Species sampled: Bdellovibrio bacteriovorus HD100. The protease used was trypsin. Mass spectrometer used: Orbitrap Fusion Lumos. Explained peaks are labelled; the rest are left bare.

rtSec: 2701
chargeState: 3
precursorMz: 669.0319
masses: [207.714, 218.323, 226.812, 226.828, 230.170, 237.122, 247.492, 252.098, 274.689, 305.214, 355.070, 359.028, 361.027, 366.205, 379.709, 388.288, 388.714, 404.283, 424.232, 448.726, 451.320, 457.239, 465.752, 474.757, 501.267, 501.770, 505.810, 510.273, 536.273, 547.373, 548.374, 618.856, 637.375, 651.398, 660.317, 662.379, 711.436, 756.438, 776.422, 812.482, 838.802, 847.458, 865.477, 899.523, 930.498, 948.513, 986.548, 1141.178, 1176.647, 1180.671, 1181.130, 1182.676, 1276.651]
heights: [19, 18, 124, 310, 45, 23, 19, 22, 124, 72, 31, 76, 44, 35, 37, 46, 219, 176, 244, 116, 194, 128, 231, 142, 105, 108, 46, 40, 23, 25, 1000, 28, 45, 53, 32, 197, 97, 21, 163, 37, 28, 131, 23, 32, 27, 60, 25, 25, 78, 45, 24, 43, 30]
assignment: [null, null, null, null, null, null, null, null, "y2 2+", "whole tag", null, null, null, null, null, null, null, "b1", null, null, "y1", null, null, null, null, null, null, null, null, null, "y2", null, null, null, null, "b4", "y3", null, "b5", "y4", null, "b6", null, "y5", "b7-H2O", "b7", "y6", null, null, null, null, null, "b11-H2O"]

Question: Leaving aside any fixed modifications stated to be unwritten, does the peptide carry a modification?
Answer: Yes. Present: a TMTpro tag on the N-terminus and a TMTpro tag on K14.

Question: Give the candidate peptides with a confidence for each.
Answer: [TMTpro]-VSGNNATASSTYPK[TMTpro], probability 0.99

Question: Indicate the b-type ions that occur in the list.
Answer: b1, b4, b5, b6 and b7.

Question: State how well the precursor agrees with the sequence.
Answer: The calculated m/z equals 669.0330; accordingly, the error equals -1.7 ppm.

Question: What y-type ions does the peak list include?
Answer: y1, y2, y3, y4, y5 and y6.

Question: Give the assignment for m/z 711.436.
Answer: m/z 711.436 = y3; the last 3 residues (YPK), charge 1+.